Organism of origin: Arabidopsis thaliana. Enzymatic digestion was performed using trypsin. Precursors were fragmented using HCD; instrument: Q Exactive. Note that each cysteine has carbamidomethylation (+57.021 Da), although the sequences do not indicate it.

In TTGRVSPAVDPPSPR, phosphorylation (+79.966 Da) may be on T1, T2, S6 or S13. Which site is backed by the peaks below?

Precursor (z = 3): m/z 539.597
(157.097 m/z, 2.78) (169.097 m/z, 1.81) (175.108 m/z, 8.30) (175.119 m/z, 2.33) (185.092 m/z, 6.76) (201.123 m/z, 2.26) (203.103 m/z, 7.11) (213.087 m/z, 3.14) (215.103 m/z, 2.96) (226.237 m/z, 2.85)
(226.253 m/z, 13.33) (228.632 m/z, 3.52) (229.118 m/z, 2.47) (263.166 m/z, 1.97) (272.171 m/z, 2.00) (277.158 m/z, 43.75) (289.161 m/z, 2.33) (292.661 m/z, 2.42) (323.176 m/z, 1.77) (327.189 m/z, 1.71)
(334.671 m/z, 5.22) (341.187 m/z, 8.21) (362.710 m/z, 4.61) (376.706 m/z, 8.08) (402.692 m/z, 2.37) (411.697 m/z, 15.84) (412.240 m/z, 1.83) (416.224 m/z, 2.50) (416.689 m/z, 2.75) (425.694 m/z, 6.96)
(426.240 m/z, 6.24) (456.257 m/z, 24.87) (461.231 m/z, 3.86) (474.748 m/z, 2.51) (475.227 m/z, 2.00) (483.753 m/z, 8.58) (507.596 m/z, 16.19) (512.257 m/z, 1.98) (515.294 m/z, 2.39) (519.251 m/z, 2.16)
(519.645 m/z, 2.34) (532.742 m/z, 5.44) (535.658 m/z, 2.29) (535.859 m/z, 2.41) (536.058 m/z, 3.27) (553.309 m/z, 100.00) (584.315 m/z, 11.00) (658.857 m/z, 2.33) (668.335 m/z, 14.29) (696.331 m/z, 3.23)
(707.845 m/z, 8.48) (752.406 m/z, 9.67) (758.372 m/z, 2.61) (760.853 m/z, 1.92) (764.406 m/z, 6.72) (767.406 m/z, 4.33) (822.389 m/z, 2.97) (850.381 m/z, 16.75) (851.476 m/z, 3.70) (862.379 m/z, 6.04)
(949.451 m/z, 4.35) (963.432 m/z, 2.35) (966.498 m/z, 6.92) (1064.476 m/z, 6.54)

S6, not T2, is consistent with b2 at 203.103, b4 at 416.224 and y13 2+ at 707.845. Placement on S6 fits b2 at 203.103, y13 2+ at 707.845 and y14 2+ at 758.372; placement on T1 does not. y5 2+ at 277.158, y4 at 456.257 and y5 at 553.309 can be explained by S6 but not by S13. So it is S6: TTGRVS[+79.9663]PAVDPPSPR.

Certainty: firm
Fragment ions: y1 at 175.119; y2 at 272.171; y4 at 456.257; y4 2+ at 228.632; y5 at 553.309; y5 2+ at 277.158; y6 at 668.335; y6 2+ at 334.671; y7 at 767.406; y13 2+ at 707.845; y14 2+ at 758.372; b2 at 203.103; b4 at 416.224; b5 at 515.294; b8 at 850.381; b8 2+ at 425.694; b9 at 949.451; b9 2+ at 475.227; b10 at 1064.476; b10 2+ at 532.742; y13-H3PO4 2+ at 658.857; b2-H2O at 185.092; b6-H3PO4 at 584.315; b6-H3PO4 2+ at 292.661; b8-H3PO4 at 752.406; b8-H3PO4 2+ at 376.706; b8-H2O 2+ at 416.689; b9-H3PO4 at 851.476; b9-H3PO4 2+ at 426.240; b10-H3PO4 at 966.498; b10-H3PO4 2+ at 483.753; a2 at 175.108; a8 at 822.389; internal PA at 169.097; internal DP at 213.087; internal VD at 215.103